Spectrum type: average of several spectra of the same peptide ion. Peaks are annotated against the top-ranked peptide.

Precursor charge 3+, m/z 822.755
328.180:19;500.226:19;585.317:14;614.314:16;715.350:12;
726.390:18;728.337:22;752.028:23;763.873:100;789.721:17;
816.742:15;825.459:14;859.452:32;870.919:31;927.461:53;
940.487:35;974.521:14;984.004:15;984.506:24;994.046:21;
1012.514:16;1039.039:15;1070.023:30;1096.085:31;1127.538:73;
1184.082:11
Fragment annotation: 715.350 is y12^2, 763.873 is y13^2 +P, 870.919 is y15^2 +VD, 927.461 is y16^2 +L, 984.004 is y17^2 +I, 1012.514 is y18^2 +G, 1070.023 is y19^2 +N(deam), 1127.538 is y20^2 +D, 752.028 is y20^3, 1184.082 is y21^2 +L, 789.721 is y21^3, 328.180 is b3 +VLD, 500.226 is b5 +N(deam)G, 726.390 is b7 +IL, 825.459 is b8 +V, 940.487 is b9 +D, 816.742 is prec-H2O^3, 984.506 is y17^2 iso1
Best match: VLDN(deam)GILVDPHNQNEIAEALYK
Match probability: 90%
PTMs: deamidation on N4 | Formula: C109H172N28O37 | Theoretical neutral mass: 2465.2438 Da | Cleavages seen: 10 of 21 | Residues whose order the peaks leave open: H11-K22

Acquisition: Sample source (organism): Zea mays. Precursors were fragmented using CID.